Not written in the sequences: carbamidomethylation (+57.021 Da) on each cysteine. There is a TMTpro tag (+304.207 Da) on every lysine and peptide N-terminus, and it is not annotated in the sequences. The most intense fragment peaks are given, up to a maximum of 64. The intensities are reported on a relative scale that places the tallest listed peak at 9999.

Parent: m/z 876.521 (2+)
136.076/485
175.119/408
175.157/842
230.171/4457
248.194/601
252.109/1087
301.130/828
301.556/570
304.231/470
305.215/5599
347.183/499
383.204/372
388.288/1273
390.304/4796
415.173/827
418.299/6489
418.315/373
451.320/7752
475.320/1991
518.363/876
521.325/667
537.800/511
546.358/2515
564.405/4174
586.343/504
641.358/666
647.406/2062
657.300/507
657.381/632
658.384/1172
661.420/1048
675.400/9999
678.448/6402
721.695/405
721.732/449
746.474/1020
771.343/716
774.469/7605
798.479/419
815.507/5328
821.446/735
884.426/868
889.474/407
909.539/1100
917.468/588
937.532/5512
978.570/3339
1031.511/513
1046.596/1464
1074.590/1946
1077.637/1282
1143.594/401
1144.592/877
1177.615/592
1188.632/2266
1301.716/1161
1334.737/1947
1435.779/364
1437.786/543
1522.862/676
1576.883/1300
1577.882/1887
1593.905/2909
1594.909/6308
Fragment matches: 136.08 [Y immonium], 252.11 [HN internal], 301.13 [YH internal], 305.22 [cleaved tag], 390.30 [a1], 415.17 [YHN internal], 418.30 [b1], 451.32 [y1], 475.32 [b2], 518.36 [a3], 537.80 [b7²⁺], 546.36 [b3], 564.41 [y2], 647.41 [a4], 661.42 [y3-NH3], 675.40 [b4], 678.45 [y3], 746.47 [a5], 774.47 [b5], 798.48 [y4-NH3], 815.51 [y4], 909.54 [a6], 937.53 [b6], 978.57 [y5], 1046.60 [a7], 1074.59 [b7], 1077.64 [y6], 1188.63 [b8], 1301.72 [b9], 1334.74 [y9]
Sequences that fit:
- IGAEVYHNLK: 0.99
Modifications: only the fixed ones; Elemental formula: C68[13C]14H132N16[15N]4O21; Calculated mass: 1751.0227 Da; Cleavages seen: 9 of 9; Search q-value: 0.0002; Measured neutral mass: 1751.027 Da

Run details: Sample origin: Rattus norvegicus. Recorded for this sample: material: whole brain. The enzyme used for digestion was trypsin. Fragment spectra were generated by HCD and measured on Orbitrap Fusion.